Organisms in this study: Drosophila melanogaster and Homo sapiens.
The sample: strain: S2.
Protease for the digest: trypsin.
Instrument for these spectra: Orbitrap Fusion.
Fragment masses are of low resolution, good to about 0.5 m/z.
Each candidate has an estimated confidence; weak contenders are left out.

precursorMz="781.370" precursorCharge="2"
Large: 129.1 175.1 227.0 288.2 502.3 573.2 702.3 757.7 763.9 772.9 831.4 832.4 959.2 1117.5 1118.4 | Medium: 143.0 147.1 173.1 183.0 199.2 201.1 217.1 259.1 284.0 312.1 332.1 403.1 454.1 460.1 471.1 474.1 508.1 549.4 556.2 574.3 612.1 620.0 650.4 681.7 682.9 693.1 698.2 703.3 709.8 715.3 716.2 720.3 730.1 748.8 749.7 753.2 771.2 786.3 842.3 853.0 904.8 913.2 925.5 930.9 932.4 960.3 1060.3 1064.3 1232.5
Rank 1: LSEDGTQEEAVDIR [99%]
Modifications: none | Elemental formula: C63H104N18O28 | Monoisotopic mass: 1560.7267 Da | Explained intensity: 41% | Backbone bonds with an ion: 11 of 13 | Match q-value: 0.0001
What each peak is: y1 175.1 | y2 288.2 | y3 403.1 | y4 502.3 | y5 573.2 | y6 702.3 | y7 831.4 | y8 959.2 | y10 1117.5 | y11 1232.5 | b2 201.1 | y5-NH3 556.2 | b2-H2O 183.0 | b3-H2O 312.1 | b8-H2O 842.3 | a2 173.1 | b10 or y9 1060.3 | y6 M+1 703.3 | y7 M+1 832.4 | y8 M+1 960.3